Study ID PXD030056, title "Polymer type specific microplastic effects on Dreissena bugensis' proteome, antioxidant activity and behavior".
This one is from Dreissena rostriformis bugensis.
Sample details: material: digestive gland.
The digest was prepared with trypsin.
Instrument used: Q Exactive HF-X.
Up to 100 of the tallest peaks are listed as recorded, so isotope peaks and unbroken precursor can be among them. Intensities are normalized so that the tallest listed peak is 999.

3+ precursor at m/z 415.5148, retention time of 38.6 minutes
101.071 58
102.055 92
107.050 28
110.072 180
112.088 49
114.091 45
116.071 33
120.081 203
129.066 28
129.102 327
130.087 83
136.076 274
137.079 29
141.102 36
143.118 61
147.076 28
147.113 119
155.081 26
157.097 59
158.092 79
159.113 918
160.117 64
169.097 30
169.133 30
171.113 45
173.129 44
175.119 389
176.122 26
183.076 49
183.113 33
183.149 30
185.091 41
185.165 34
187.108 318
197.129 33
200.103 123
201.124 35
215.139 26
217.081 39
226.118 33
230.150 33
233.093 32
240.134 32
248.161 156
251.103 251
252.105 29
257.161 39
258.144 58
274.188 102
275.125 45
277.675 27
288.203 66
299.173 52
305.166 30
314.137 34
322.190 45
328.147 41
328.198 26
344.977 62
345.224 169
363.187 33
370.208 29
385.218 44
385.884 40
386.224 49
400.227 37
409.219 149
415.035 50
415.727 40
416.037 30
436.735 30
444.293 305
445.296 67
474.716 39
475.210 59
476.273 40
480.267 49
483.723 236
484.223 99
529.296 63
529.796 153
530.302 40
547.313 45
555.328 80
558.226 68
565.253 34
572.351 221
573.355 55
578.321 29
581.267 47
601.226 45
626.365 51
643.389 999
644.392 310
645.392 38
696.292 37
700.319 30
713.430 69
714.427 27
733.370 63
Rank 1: DYNRDGDSFR
Certainty: near certain
Molecular formula: C51H73N17O20
Observed mass: 1243.523 Da
Specificity: one end was not made by the enzyme
Order not shown by the fragments: N3-R4, G6-D7
Fragment matches:
175.119	y1
322.190	y2
409.219	y3
581.267	y5
696.292	y6
483.723	y8^2+
565.253	y9^2+
275.125	b4^2+
158.092	y1-17
474.716	y8-18^2+
475.210	y8-17^2+
251.103	a2
112.088	immonium R-17
120.081	immonium F
136.076	immonium Y
137.079	immonium Y isotope
176.122	y1 isotope
252.105	a2 isotope
484.223	y8^2+ isotope